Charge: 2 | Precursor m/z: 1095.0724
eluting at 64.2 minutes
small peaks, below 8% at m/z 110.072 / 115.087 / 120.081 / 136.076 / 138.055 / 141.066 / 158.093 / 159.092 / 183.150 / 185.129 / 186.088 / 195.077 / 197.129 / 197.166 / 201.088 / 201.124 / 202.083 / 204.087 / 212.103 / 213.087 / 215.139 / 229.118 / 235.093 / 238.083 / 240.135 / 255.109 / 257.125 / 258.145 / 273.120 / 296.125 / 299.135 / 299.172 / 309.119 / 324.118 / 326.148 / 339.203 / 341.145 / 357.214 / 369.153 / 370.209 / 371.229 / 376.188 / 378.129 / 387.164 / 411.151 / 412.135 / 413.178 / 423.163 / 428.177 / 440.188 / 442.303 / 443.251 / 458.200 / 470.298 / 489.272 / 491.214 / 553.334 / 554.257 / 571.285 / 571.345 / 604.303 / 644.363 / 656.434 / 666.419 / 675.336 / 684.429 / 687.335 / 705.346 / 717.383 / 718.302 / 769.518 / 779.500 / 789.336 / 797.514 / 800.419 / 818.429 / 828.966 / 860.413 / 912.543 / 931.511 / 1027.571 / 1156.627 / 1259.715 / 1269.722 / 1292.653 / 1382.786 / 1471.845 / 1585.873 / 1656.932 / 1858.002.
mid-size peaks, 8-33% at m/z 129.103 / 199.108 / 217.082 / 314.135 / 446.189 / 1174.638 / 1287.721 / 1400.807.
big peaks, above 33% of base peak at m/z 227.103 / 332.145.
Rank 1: KEVLTLLDDFLIANASNPES (firm)
PTMs: none
Molecular formula: C97H157N23O34
Precursor error: +1.8 ppm
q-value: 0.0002
Precursor neutral mass: 2188.130 Da
Order taken from the database: K1-E2, E19-S20
Assignments:
- immonium F, 120.081
- int AN-CO, 158.093
- int IA, 185.129
- int AN, 186.088
- int LT-H2O, 197.129
- int PE-CO, 199.108
- int EV-CO, 201.124
- int SN, 202.083
- int NP, 212.103
- int LT, 215.139
- y2-H2O, 217.082
- int PE, 227.103
- int EV, 229.118
- y2, 235.093
- b2-H2O, 240.135
- int NAS-H2O, 255.109
- int ANA, 257.125
- b2, 258.145
- int NAS, 273.120
- int SNP, 299.135
- int IAN, 299.172
- y3-H2O, 314.135
- y3, 332.145
- b3-H2O, 339.203
- int NPE, 341.145
- b3, 357.214
- int IANA, 370.209
- int DFL, 376.188
- int DDF, 378.129
- int NASN, 387.164
- y4-H2O, 428.177
- a4, 442.303
- int EVLT, 443.251
- y4, 446.189
- b4, 470.298
- int DFLI, 489.272
- int LDDF, 491.214
- b5-H2O, 553.334
- b5, 571.345
- b11++, 644.363
- a6, 656.434
- b6-H2O, 666.419
- b6, 684.429
- y7, 718.302
- a7, 769.518
- b7-H2O, 779.500
- y8, 789.336
- b7, 797.514
- b15++, 828.966
- b8, 912.543
- b9, 1027.571
- b10-H2O, 1156.627
- b10, 1174.638
- b11-H2O, 1269.722
- b11, 1287.721
- b12-H2O, 1382.786
- b12, 1400.807
- b13, 1471.845
- b14, 1585.873
- b15, 1656.932
- b17, 1858.002

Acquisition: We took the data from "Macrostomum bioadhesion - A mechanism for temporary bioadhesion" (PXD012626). The specimen is from Macrostomum lignano. Sample details: strain: DV1; material: tail tissue; extract: deglycosylated. For digestion, Lys-N was used. Setup: Q Exactive, HCD.